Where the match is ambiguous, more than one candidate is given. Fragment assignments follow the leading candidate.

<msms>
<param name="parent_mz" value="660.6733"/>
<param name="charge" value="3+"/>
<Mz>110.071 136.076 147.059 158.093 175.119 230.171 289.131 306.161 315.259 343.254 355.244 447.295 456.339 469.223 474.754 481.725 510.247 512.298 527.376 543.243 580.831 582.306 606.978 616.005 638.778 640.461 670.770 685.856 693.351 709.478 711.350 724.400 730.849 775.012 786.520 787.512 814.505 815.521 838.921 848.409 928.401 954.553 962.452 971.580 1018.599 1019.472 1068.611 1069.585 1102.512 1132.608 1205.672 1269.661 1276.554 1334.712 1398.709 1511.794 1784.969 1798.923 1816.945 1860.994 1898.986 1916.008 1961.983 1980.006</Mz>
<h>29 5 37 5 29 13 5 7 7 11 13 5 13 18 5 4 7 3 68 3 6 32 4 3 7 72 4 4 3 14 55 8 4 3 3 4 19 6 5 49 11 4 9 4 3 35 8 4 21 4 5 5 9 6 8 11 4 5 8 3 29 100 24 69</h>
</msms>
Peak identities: {"110.07": "imm(H)", "136.08": "imm(Y)", "158.09": "y1-NH3+", "175.12": "y1+", "230.17": "tag ion", "289.13": "y2-NH3+", "306.16": "y2+", "315.26": "a1+", "343.25": "b1+", "456.34": "b2+", "469.22": "y3+", "481.73": "y7++", "527.38": "b3+", "582.31": "y4+", "640.46": "b4+", "711.35": "y5+", "814.51": "b5+", "848.41": "y6+", "962.45": "y7+", "1019.47": "y8+", "1068.61": "b8-CH4SO+", "1102.51": "y9-CH4SO+", "1132.61": "b8+", "1205.67": "b9-CH4SO+", "1269.66": "b9+", "1276.55": "y10-CH4SO+", "1334.71": "b10-CH4SO+", "1398.71": "b10+", "1511.79": "b11+", "1980.01": "p+"}
Putative IDs:
1. [TMT6plex]-ILALC[Propionamide]M[Oxidation]GNHELYMR 0.99
Monoisotopic mass: 1978.9994 Da
Share of listed intensity explained: 64%
Backbone bonds with an ion: 13 of 13
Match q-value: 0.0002
Observed mass: 1978.998 Da
Order not shown by the fragments: none

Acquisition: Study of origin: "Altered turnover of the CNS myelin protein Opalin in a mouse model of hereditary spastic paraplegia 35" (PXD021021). The biological material was derived from Mus musculus. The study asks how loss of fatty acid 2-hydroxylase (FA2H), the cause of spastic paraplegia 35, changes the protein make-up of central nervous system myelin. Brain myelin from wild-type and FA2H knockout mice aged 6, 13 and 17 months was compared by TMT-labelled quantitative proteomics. Enzymatic digestion was performed using trypsin. The data come from LTQ Orbitrap Velos. Fragment m/z values are singly charged equivalents where a charge could be assigned, and as recorded otherwise.